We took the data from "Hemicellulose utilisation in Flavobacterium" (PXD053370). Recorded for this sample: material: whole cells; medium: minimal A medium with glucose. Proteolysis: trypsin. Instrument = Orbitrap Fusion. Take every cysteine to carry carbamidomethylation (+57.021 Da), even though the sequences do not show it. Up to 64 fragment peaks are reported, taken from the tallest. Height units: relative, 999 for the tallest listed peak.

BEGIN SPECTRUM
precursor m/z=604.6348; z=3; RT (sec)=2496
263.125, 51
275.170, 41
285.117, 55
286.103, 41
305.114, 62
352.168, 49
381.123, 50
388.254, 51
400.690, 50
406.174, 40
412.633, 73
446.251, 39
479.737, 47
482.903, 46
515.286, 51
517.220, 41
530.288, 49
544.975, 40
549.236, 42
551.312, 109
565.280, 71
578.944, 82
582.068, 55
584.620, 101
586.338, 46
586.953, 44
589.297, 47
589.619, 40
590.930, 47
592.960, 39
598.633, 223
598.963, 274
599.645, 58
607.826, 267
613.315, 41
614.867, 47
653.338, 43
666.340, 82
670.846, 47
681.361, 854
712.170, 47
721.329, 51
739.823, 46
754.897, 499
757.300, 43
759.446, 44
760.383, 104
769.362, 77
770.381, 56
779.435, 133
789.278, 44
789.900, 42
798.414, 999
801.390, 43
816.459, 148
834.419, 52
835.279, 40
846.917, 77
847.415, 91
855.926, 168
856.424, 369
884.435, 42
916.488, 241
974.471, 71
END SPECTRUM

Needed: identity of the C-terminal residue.
Lysine [K].

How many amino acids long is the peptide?
15 residues.

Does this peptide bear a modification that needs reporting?
No modification to report.

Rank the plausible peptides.
TDSFFNALHLDYLQK
ID confidence: near certain, 99%
Close rivals: n/a

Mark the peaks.
275.170: y2, 286.103: b3-18, 388.254: y3, 515.286: y8^2, 551.312: y4, 565.280: b10-17^2, 598.633: precursor-18^3, 598.963: precursor-17^3, 607.826: y10^2, 666.340: y5, 681.361: y11^2, 754.897: y12^2, 769.362: b13^2, 779.435: y6, 789.900: y13-17^2, 798.414: y13^2, 846.917: y14-18^2, 847.415: y14-17^2, 855.926: y14^2, 916.488: y7

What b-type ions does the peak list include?
b13.

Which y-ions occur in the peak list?
y2, y3, y4, y5, y6, y7, y8, y10, y11, y12, y13 and y14.

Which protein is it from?
2-iminoacetate synthase (thiH, A0AAC9GH67, Flavobacterium anhuiense), residues 233 to 247 (not unique: other genes encoding it, 1).